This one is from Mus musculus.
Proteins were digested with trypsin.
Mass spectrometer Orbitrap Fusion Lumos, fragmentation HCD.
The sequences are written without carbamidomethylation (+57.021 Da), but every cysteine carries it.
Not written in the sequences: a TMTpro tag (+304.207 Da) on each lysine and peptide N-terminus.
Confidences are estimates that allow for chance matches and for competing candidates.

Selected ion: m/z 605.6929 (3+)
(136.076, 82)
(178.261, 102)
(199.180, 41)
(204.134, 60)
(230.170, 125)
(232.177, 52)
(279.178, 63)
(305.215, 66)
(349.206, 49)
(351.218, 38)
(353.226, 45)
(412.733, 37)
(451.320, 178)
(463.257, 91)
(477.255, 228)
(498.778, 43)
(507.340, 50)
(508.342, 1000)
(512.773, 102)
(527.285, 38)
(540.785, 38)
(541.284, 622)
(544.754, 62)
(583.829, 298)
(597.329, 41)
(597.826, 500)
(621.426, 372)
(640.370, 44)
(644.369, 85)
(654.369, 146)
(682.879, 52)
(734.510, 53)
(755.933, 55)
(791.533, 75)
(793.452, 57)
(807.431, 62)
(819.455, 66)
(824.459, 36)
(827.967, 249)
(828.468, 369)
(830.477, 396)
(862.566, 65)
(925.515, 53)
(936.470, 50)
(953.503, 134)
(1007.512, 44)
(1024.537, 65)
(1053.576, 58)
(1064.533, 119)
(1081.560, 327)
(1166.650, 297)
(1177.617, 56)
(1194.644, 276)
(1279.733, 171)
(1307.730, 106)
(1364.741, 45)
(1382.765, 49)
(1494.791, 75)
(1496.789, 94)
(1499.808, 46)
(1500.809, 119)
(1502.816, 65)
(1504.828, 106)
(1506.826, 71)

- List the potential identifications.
    REAYEAGLIGK, 99%

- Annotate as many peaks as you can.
  - 508.342: y_2
- 541.284: b_7++
- 597.826: b_8++
- 621.426: y_3
- 1081.560: b_7
- 1166.650: a_8
- 1194.644: b_8
- 477.255: b_5++
- 451.320: y_1
- 1279.733: a_9
- 654.369: b_9++
- 953.503: b_5
- 1064.533: b_7-NH3
- 1307.730: b_9
- 512.773: b_6++
- 644.369: b_3-NH3
- 136.076: imm. Y
- 791.533: y_5
- 305.215: cleaved tag
- 1024.537: b_6
- 862.566: y_6
- 807.431: b_4-NH3
- 1177.617: b_8-NH3
- 734.510: y_4
- 682.879: b_10++
- 936.470: b_5-NH3
- 1364.741: b_10
- 1007.512: b_6-NH3
- 412.733: b_4++
- 824.459: b_4